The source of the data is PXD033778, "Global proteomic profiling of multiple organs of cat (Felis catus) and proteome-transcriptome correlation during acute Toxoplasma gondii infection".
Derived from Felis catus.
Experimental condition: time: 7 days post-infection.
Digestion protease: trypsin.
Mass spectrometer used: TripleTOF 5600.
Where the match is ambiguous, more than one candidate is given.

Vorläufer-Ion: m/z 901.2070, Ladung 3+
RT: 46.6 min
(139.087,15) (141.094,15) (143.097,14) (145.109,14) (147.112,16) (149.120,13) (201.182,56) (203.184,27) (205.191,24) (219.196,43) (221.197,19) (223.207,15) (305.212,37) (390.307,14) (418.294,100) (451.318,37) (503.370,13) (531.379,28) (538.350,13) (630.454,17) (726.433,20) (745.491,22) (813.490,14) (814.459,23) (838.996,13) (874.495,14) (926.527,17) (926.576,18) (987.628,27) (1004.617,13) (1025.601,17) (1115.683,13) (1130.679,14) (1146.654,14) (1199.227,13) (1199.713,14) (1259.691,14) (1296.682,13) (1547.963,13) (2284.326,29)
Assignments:
305.212	whole tag
390.307	a1
418.294	b1
451.318	y1
531.379	b2
538.350	y2
630.454	b3
726.433	y4
745.491	b4
838.996	b9++
1025.601	y7
1547.963	b8
2284.326	y15
Best candidate: [+304.2054]-IIVDELK[+304.2054]QEVISTSSK[+304.2054] 99%
Modifications: an iTRAQ 8-plex tag on the N-terminus, an iTRAQ 8-plex tag on K7 and an iTRAQ 8-plex tag on K16 | Chemical formula: C99[13C]21H209N28[15N]3O37 | Error: -1.8 ppm | Explained intensity: 42% | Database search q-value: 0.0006 | Precursor neutral mass: 2700.599 Da | Residues whose order the peaks leave open: E5-Q8, V10-S12, T13-S14